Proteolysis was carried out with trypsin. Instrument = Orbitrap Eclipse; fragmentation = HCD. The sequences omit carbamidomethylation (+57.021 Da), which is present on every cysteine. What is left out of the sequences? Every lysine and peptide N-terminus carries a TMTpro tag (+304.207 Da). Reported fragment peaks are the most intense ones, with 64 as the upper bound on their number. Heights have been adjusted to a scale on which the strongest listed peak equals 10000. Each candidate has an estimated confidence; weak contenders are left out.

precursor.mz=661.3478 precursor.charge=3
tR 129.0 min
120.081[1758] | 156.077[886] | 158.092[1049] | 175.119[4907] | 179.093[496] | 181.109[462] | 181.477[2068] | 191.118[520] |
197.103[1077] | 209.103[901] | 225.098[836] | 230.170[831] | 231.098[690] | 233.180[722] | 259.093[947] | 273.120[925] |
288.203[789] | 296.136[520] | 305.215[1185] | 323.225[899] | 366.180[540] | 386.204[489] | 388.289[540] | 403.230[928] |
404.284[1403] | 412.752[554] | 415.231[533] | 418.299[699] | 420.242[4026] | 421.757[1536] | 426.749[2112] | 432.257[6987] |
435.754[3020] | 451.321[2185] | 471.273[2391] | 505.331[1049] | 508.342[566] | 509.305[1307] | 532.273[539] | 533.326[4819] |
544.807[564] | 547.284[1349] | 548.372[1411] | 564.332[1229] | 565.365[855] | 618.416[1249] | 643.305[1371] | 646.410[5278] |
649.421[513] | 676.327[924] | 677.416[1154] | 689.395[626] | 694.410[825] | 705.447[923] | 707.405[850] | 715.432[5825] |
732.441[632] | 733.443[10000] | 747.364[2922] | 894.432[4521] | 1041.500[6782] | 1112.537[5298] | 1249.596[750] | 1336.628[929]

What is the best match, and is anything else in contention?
{"DLLSHAFFAEDTGVR": 0.99}

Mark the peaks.
120.081	F immonium
158.092	y1-NH3
175.119	y1
181.109	HA-CO internal
197.103	SH-CO internal
209.103	HA internal
225.098	SH internal
296.136	SHA internal
305.215	tag ion
366.180	AFF internal
415.231	y4-NH3
420.242	b1
426.749	b5-H2O^2+
432.257	y4
435.754	b5^2+
471.273	b6^2+
505.331	a2
533.326	b2
544.807	b7^2+
547.284	y5
618.416	a3
646.410	b3
676.327	y6
705.447	a4
715.432	b4-H2O
733.443	b4
747.364	y7
894.432	y8
1041.500	y9
1112.537	y10
1249.596	y11
1336.628	y12